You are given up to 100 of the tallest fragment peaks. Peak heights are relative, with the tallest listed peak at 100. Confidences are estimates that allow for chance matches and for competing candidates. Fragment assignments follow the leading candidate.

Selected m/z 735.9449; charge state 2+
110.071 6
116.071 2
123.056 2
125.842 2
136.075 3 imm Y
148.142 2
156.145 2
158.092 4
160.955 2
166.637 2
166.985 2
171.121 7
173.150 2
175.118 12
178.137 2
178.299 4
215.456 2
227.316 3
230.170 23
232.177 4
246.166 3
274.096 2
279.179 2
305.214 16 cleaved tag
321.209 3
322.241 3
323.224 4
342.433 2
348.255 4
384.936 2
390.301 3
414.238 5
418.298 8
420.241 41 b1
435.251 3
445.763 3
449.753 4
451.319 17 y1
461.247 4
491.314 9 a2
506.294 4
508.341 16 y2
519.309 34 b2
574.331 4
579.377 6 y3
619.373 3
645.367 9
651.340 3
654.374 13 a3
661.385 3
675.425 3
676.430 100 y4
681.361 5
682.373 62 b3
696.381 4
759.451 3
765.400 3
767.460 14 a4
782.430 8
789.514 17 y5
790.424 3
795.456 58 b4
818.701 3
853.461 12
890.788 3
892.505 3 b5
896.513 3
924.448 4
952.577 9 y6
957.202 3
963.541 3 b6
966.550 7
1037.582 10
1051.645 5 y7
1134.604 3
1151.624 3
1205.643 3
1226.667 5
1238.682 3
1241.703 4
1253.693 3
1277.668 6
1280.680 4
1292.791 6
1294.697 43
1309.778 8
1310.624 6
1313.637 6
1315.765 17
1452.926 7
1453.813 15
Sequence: (tmtpro)-DVYLPAGK(tmtpro)
Match probability: 0.99
Mods: a TMTpro tag on the N-terminus and a TMTpro tag on K8
Monoisotopic mass: 1469.8739 Da
Mass error: +0.9 ppm
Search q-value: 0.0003
Source protein: Myogenesis-regulating glycosidase (Myorg, Q69ZQ1)
Measured neutral mass: 1469.875 Da

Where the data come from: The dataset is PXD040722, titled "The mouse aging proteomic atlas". Derived from Mus musculus. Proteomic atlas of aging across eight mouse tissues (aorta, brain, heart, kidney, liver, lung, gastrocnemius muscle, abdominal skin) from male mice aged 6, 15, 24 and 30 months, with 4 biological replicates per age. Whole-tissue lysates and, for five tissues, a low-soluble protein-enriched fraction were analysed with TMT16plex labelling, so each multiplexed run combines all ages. Sample conditions: strain: C57BL/6J; genotype: wild type; mixed in run: ages 6, 15, 24 and 30 months. Digestion enzyme: trypsin. MS used: Orbitrap Fusion Lumos.